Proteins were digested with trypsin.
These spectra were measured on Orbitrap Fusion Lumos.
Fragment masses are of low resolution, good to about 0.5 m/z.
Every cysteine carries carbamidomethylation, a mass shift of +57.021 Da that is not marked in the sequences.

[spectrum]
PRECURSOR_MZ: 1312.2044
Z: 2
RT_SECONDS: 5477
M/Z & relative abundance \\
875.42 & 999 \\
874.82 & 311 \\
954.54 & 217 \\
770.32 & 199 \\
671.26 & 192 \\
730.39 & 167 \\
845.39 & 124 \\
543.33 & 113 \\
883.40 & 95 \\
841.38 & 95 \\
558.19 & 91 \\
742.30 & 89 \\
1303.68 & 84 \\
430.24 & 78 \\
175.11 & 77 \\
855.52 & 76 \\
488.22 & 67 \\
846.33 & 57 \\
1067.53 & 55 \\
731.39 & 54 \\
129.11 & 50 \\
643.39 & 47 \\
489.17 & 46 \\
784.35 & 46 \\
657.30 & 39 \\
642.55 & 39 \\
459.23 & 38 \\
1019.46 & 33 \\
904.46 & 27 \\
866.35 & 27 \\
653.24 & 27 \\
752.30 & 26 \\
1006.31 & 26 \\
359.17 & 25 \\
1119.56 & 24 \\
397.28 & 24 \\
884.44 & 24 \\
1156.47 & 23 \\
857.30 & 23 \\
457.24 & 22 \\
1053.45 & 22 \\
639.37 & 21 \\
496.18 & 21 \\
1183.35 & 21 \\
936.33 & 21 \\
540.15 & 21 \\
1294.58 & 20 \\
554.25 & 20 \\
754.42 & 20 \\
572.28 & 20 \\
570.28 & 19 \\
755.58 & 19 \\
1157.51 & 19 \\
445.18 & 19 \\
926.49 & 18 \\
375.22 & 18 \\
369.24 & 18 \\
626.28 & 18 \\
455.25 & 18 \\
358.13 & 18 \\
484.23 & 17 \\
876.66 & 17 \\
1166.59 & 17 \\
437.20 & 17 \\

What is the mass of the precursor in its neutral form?
The calculation (m/z − 1.00728) × 2 returns 2622.394 Da.

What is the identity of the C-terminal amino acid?
Arginine, i.e. R.

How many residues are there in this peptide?
22 residues in total.

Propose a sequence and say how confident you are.
EEKPEFDPILLRPVDDLELTVR
Match probability: 99%

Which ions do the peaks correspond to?
* 175.11 = y(1)
* 359.17 = a(3)
* 375.22 = y(3)
* 484.23 = b(4)
* 488.22 = y(4)
* 730.39 = y(6)
* 731.39 = y(6) 13C
* 742.30 = b(6)-H2O
* 770.32 = y(13)²⁺
* 845.39 = y(7)
* 846.33 = y(7) 13C
* 857.30 = b(7)-H2O
* 874.82 = y(15)²⁺
* 875.42 = b(7)
* 954.54 = b(8)-H2O
* 1067.53 = b(9)-H2O
* 1156.47 = y(10)
* 1157.51 = y(10) 13C
* 1183.35 = y(20)²⁺

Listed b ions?
b4 and b7.

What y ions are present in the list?
y1, y3, y4, y6, y7, y10, y13, y15 and y20.

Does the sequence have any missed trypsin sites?
None present.

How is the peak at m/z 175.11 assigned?
Assignment for m/z 175.11: y(1), i.e. the last residue (R), charge 1+.